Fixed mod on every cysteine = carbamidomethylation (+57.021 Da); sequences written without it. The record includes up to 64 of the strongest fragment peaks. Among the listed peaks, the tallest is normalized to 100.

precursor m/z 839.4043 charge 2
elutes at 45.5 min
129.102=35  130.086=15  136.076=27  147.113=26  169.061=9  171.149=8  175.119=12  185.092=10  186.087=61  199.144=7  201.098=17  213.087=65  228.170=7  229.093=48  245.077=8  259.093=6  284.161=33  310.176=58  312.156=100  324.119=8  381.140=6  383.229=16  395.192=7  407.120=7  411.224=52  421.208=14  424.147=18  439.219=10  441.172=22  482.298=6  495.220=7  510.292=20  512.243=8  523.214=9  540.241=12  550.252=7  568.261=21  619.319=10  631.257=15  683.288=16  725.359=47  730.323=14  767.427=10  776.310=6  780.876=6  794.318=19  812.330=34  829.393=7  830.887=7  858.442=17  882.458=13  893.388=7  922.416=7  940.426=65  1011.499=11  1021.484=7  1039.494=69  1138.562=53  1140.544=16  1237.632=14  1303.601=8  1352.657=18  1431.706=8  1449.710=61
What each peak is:
y1 +K 147.11
y2 +Y 310.18
y3 +E 439.22
y4 +E 568.26
y5 +D 683.29
y6 +E 812.33
y7 +K 940.43
y8 +V 1039.49
y9 +V 1138.56
y10 +V 1237.63
y10²⁺ 619.32
y11 +D 1352.66
y12 +P 1449.71
y12²⁺ 725.36
b2 +(+43.01)-GQ 229.09
b4 +PD 441.17
b5 +V 540.24
y1-H2O 129.10
y1-NH3 130.09
y3-H2O 421.21
y4-H2O 550.25
y6-H2O 794.32
y7-H2O 922.42
y8-H2O 1021.48
y12-H2O 1431.71
y13-NH3²⁺ 780.88
b4-NH3 424.15
b5-NH3 523.21
a2 201.10
a5 512.24
parent-NH3²⁺ 830.89
int(VV-CO) 171.15
int(PD-CO) 185.09
int(VV) 199.14
int(PD) 213.09
int(VK) 228.17
int(ED) 245.08
int(EE) 259.09
int(PDV) 312.16
int(PDVV) 411.22
int(PDVVV) 510.29
immonium Y 136.08
Best match: (+43.01)-GQPDVVVKEDEEYK
How sure: 0.99
Competing matches: none close
Mods: carbamylation on the N-terminus
Formula: C72H112N18O28
Calculated monoisotopic mass: 1676.7893 Da
Share of listed intensity explained: 78%
Cleavages seen: 12 of 13
Source protein: Acetyl-CoA acetyltransferase, mitochondrial (ACAT1, P24752)
Protein positions: 244-257
Observed mass: 1676.794 Da
Stretches of unproven order: G1-Q2

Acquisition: The sample material stems from Homo sapiens. The sample: clinical group: histologically normal; time: fetal; material: heart; extract: basic reversed-phase peptide fractionation; method: basic reversed-phase fractionation, LTQ Orbitrap Elite; fraction: 15. The proteins underwent trypsin digestion. Fragmentation by HCD.